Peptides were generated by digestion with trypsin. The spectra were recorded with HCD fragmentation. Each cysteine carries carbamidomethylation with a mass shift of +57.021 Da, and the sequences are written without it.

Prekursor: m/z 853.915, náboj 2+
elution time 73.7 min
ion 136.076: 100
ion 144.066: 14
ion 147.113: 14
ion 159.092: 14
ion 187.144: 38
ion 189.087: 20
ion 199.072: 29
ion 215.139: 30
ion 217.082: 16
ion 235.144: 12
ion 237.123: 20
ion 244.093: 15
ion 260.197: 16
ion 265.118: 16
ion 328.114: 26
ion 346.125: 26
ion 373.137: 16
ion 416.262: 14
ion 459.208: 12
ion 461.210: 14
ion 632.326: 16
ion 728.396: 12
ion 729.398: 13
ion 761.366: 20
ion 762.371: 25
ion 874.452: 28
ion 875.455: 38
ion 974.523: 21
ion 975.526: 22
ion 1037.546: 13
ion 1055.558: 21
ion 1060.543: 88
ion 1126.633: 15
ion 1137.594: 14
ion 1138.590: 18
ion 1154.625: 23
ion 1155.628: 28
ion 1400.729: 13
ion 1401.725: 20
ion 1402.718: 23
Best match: TLMDWPGVEFDLQR
How sure: 60%
Could also be: none
Fragment ions: 416.262 is y3, 1060.543 is y9, 215.139 is b2, 461.210 is b4, 187.144 is a2, 159.092 is immonium W